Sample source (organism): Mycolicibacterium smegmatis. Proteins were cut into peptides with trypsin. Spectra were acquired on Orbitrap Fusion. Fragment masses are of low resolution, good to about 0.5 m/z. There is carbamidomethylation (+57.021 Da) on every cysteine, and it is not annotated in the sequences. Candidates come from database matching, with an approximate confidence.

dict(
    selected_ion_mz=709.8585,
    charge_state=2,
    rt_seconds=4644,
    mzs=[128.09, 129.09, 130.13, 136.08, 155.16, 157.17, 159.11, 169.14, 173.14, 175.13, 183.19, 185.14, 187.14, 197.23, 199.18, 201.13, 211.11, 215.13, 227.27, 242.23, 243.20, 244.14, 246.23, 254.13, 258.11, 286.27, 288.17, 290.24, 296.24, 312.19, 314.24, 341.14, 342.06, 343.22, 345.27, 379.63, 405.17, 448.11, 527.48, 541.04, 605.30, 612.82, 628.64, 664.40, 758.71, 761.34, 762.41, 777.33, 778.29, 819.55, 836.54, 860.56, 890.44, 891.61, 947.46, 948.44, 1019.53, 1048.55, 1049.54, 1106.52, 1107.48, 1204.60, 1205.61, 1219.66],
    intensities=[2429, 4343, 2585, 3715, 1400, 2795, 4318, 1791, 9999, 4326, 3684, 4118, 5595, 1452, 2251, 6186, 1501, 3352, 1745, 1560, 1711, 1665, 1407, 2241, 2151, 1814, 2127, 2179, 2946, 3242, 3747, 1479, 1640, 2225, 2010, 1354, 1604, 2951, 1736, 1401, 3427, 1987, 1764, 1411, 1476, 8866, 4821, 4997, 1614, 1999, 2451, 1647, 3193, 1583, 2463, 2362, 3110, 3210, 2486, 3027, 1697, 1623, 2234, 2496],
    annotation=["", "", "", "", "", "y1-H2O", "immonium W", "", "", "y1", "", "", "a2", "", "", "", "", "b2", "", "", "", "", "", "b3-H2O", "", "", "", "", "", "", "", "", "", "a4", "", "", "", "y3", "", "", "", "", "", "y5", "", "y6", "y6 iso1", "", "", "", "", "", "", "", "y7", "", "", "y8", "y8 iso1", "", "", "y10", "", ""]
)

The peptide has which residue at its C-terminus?
It is arginine (R).

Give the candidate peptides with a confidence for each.
1) LTGVTWPSEWSR	secure

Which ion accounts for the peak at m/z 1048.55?
m/z 1048.55 corresponds to y8, i.e. the last 8 residues (TWPSEWSR), charge 1+.

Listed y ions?
y1, y3, y5, y6, y7, y8 and y10.

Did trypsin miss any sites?
No.

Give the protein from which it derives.
Putative ESX-1 scaffolding and assembly protein SaeA (saeA, A0QNH4), residues 427 to 438.